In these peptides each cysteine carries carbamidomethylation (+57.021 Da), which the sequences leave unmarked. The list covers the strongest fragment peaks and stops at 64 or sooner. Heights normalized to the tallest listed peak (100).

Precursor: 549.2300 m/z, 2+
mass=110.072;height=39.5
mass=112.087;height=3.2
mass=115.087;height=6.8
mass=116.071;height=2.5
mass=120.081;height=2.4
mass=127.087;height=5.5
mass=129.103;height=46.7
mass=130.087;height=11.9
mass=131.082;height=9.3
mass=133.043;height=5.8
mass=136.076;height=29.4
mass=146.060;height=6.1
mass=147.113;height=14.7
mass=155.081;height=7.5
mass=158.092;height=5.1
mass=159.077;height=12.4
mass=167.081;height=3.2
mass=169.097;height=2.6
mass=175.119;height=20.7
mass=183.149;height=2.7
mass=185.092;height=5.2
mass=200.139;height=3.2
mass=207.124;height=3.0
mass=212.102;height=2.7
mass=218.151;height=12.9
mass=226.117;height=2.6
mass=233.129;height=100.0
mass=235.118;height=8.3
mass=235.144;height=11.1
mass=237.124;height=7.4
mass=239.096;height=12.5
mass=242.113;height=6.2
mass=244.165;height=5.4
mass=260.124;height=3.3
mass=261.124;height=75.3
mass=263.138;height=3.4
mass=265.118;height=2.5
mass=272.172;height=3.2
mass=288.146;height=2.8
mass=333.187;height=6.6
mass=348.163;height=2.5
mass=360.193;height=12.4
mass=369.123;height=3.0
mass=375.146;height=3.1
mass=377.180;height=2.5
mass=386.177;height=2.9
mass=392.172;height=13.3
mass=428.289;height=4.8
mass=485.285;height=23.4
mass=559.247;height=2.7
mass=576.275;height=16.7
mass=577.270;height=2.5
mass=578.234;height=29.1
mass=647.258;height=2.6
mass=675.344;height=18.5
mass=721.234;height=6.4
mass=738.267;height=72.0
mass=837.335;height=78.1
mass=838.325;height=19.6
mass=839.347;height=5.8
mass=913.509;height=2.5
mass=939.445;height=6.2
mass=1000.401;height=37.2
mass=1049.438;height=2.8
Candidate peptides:
1) PYVCGECGR: 0.90
2) PYVCADCGR: 0.10
Calculated monoisotopic mass: 1096.4430 Da
Precursor mass error: +2.2 ppm
Neutral mass: 1096.445 Da
Residues whose order the peaks leave open: G5-E6, C7-G8
Marked peaks for the first candidate:
mass=110.072;height=39.5 unassigned
mass=112.087;height=3.2 imm R-17
mass=115.087;height=6.8 unassigned
mass=116.071;height=2.5 unassigned
mass=120.081;height=2.4 unassigned
mass=127.087;height=5.5 unassigned
mass=129.103;height=46.7 unassigned
mass=130.087;height=11.9 unassigned
mass=131.082;height=9.3 unassigned
mass=133.043;height=5.8 imm C(cam)
mass=136.076;height=29.4 imm Y
mass=146.060;height=6.1 unassigned
mass=147.113;height=14.7 unassigned
mass=155.081;height=7.5 unassigned
mass=158.092;height=5.1 y1-17
mass=159.077;height=12.4 unassigned
mass=167.081;height=3.2 unassigned
mass=169.097;height=2.6 unassigned
mass=175.119;height=20.7 y1
mass=183.149;height=2.7 unassigned
mass=185.092;height=5.2 unassigned
mass=200.139;height=3.2 unassigned
mass=207.124;height=3.0 unassigned
mass=212.102;height=2.7 unassigned
mass=218.151;height=12.9 unassigned
mass=226.117;height=2.6 unassigned
mass=233.129;height=100.0 a2
mass=235.118;height=8.3 unassigned
mass=235.144;height=11.1 internal YV-28
mass=237.124;height=7.4 unassigned
mass=239.096;height=12.5 unassigned
mass=242.113;height=6.2 unassigned
mass=244.165;height=5.4 unassigned
mass=260.124;height=3.3 unassigned
mass=261.124;height=75.3 b2
mass=263.138;height=3.4 internal YV
mass=265.118;height=2.5 unassigned
mass=272.172;height=3.2 unassigned
mass=288.146;height=2.8 unassigned
mass=333.187;height=6.6 unassigned
mass=348.163;height=2.5 unassigned
mass=360.193;height=12.4 b3
mass=369.123;height=3.0 unassigned
mass=375.146;height=3.1 y3-17
mass=377.180;height=2.5 unassigned
mass=386.177;height=2.9 unassigned
mass=392.172;height=13.3 y3
mass=428.289;height=4.8 unassigned
mass=485.285;height=23.4 unassigned
mass=559.247;height=2.7 unassigned
mass=576.275;height=16.7 unassigned
mass=577.270;height=2.5 unassigned
mass=578.234;height=29.1 y5
mass=647.258;height=2.6 unassigned
mass=675.344;height=18.5 unassigned
mass=721.234;height=6.4 y6-17
mass=738.267;height=72.0 y6
mass=837.335;height=78.1 y7
mass=838.325;height=19.6 unassigned
mass=839.347;height=5.8 unassigned
mass=913.509;height=2.5 unassigned
mass=939.445;height=6.2 unassigned
mass=1000.401;height=37.2 y8
mass=1049.438;height=2.8 unassigned

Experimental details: Sampled organism(s): Homo sapiens. Digestion of the proteins employed trypsin. Fragmentation used: HCD.